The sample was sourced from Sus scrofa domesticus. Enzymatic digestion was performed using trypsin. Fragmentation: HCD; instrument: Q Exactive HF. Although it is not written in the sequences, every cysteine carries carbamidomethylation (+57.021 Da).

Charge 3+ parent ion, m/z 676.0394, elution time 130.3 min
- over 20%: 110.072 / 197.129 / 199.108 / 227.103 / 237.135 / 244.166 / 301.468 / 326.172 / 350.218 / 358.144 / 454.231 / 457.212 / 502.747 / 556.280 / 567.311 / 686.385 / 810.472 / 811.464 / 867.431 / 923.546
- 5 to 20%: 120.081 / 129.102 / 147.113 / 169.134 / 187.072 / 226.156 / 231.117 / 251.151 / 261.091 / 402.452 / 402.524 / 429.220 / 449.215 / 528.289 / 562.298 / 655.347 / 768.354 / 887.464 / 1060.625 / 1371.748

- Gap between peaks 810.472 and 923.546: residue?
  The observed gap, 113.074, agrees with the residue mass of leucine or isoleucine (L/I), 113.084.

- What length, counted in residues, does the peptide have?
  The peptide is 18 residues long.

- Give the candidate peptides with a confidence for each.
  1) VPEMVVPDVHLPEVQLPK	0.99

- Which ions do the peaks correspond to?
  110.072  H immonium
129.102  y1-H2O
147.113  y1
169.134  a2
197.129  b2
199.108  internal-PE-CO
226.156  y2-H2O
227.103  internal-PE
231.117  internal-MV
237.135  internal-VH
244.166  y2
251.151  internal-HL
261.091  internal-EM
326.172  b3
350.218  internal-VHL
358.144  internal-PEM
429.220  a4
449.215  internal-PDVH
454.231  internal-PEVQ
457.212  b4
528.289  a5
556.280  b5
562.298  internal-PDVHL
567.311  internal-PEVQL
655.347  b6
686.385  y12^2
810.472  y7
867.431  b8
923.546  y8
1060.625  y9
1371.748  y12

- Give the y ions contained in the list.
  y1, y2, y7, y8, y9 and y12.

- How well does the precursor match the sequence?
  The error is -0.3 ppm, given a calculated m/z of 676.0396.

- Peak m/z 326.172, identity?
  m/z: 326.172 | Ion: b3 | Description: the first 3 residues (VPE), charge 1+

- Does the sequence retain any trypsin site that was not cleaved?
  It has none.